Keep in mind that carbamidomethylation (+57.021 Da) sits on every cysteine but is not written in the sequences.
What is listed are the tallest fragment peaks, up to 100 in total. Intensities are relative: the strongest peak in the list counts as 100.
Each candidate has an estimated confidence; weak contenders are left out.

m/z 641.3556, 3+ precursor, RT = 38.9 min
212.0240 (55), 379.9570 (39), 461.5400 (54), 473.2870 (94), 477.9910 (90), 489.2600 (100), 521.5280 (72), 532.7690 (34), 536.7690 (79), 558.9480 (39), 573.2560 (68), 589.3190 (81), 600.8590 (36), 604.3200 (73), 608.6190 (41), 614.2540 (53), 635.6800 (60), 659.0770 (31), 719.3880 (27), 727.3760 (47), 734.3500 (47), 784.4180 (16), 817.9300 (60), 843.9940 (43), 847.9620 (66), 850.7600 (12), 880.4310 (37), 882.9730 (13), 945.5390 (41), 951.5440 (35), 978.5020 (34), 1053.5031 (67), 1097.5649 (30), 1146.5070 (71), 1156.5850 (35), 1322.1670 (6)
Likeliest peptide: LNKIPEHIPQYTAELR
Estimated probability: 0.90
PTMs: none | Calculated monoisotopic mass: 1921.0421 Da | Error: +1.5 ppm | Share of listed intensity explained: 31% | Bonds covered: 5 of 15 | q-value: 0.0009 | Precursor neutral mass: 1921.045 Da
Annotated peaks:
mz,ion
473.2870,b_8(2+)
489.2600,y_8(2+)
589.3190,y_5
635.6800,precursor-17(3+)
727.3760,y_12(2+)
817.9300,b_14(2+)
847.9620,y_14(2+)
945.5390,b_8

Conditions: Proteins were proteolysed with trypsin. Measured on Q Exactive.